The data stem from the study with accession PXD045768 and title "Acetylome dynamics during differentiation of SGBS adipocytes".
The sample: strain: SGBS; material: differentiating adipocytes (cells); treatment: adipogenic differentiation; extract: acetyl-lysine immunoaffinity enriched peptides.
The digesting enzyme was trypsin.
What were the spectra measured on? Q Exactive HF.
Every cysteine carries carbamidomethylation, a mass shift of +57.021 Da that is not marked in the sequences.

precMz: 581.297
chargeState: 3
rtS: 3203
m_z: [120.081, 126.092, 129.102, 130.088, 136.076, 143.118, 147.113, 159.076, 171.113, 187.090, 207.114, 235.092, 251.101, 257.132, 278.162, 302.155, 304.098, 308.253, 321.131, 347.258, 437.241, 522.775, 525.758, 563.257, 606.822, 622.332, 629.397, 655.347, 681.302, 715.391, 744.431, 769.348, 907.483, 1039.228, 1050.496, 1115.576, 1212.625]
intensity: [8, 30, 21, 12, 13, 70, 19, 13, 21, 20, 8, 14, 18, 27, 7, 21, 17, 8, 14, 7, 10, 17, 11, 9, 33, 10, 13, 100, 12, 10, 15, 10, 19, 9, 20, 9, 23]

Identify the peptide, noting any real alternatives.
GLMMPPAHYDAK(ac)QLK
Confidence: very high

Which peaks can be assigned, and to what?
126.092 is Imm-K(ac)-NH3; 129.102 is y1-H2O; 130.088 is y1-NH3; 136.076 is Imm-Y; 143.118 is a2; 147.113 is y1; 171.113 is b2; 302.155 is b3; 522.775 is y8 2+; 606.822 is y10 2+; 629.397 is y5; 655.347 is y11 2+; 681.302 is int. PPAHYD; 744.431 is y6; 907.483 is y7; 1115.576 is y9; 1212.625 is y10

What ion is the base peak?
Ion: y11 2+. m/z: 655.347. Corresponds to the last 11 residues (PPAHYDAKQLK), charge 2+.

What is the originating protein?
Annexin A6 (ANXA6, P08133), residues 431 to 445.

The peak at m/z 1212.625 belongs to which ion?
It is y10 at m/z 1212.625: the last 10 residues (PAHYDAKQLK), charge 1+.

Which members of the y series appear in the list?
y1, y5, y6, y7, y8, y9, y10 and y11.